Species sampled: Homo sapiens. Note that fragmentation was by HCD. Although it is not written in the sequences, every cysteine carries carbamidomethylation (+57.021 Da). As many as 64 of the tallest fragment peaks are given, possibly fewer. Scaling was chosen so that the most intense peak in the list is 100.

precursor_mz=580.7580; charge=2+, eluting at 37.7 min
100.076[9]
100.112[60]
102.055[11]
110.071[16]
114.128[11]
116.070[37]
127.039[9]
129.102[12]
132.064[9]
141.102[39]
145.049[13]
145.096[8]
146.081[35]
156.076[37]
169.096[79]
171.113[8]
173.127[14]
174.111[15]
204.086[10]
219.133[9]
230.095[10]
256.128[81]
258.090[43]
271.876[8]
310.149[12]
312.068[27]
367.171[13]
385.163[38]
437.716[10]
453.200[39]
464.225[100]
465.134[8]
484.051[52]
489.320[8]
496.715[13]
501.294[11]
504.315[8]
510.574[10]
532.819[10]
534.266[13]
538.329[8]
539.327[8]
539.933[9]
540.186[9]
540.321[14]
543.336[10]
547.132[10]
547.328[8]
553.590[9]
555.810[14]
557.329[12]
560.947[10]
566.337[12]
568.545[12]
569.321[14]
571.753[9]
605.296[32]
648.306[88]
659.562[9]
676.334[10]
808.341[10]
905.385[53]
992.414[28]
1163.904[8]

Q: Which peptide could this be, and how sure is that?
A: PASPCPSPGPGH (0.99)

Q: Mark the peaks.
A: H immonium = 110.071; a2 = 141.102; y1 = 156.076; b2 = 169.096; PC-CO internal = 230.095; b3 = 256.128; PC internal = 258.090; y3 = 310.149; y4 = 367.171; y9++ = 453.200; y5 = 464.225; y10++ = 496.715; prec-H2O++ = 571.753; y7 = 648.306; y8 = 808.341; y9 = 905.385; y10 = 992.414